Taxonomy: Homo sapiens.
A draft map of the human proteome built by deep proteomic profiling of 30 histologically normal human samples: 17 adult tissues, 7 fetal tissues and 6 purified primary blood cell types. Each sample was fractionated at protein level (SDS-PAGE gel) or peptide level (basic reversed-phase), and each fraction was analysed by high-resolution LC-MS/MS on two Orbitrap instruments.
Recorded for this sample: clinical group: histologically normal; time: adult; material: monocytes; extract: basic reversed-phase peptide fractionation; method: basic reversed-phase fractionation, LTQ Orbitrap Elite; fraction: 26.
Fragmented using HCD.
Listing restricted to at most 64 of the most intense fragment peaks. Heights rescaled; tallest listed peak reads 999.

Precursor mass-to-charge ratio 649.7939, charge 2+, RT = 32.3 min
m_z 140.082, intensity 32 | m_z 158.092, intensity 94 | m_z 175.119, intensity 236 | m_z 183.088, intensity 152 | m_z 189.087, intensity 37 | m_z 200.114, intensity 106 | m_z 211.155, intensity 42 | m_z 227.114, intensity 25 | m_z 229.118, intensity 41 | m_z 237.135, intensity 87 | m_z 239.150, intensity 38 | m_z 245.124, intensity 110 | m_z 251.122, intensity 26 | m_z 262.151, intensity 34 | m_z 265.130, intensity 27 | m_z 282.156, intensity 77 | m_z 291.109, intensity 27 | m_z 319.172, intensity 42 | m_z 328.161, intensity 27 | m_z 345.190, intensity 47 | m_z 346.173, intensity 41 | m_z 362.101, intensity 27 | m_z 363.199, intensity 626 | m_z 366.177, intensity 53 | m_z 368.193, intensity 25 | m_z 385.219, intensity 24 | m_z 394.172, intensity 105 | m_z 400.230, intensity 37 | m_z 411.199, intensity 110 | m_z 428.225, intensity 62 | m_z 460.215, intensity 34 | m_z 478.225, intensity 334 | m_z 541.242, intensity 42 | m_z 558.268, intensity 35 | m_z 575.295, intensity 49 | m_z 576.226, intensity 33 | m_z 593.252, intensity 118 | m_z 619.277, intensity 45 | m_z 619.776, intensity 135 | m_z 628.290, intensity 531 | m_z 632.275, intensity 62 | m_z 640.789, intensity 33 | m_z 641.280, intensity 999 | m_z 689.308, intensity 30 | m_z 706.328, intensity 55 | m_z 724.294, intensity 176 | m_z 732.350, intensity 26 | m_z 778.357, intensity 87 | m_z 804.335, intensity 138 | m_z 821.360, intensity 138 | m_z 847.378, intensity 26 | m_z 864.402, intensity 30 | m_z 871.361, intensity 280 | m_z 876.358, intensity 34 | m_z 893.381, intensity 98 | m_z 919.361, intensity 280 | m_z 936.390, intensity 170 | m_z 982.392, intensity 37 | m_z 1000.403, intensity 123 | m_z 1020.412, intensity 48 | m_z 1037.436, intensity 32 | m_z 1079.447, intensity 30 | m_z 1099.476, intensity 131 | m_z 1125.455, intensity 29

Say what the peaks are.
- 175.119: y1
- 262.151: y2
- 363.199: y3
- 478.225: y4
- 593.252: y5
- 724.294: y6
- 871.361: y7
- 1000.403: y8
- 1099.476: y9
- 200.114: b1
- 428.225: b3
- 575.295: b4
- 706.328: b5
- 821.360: b6
- 936.390: b7
- 1037.436: b8
- 158.092: y1-NH3
- 245.124: y2-NH3
- 345.190: y3-H2O
- 346.173: y3-NH3
- 460.215: y4-H2O
- 576.226: y5-NH3
- 982.392: y8-H2O
- 282.156: b2-NH3
- 411.199: b3-NH3
- 558.268: b4-NH3
- 689.308: b5-NH3
- 804.335: b6-NH3
- 919.361: b7-NH3
- 1020.412: b8-NH3
- 400.230: a3
- 640.789: prec-H2O^2
- 641.280: prec-NH3^2
- 189.087: internal-TS
- 229.118: internal-VE
- 362.101: internal-MDD

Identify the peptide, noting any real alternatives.
[+43.0058]-RVEFMDDTSR [99%]

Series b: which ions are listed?
b1, b3, b4, b5, b6, b7 and b8.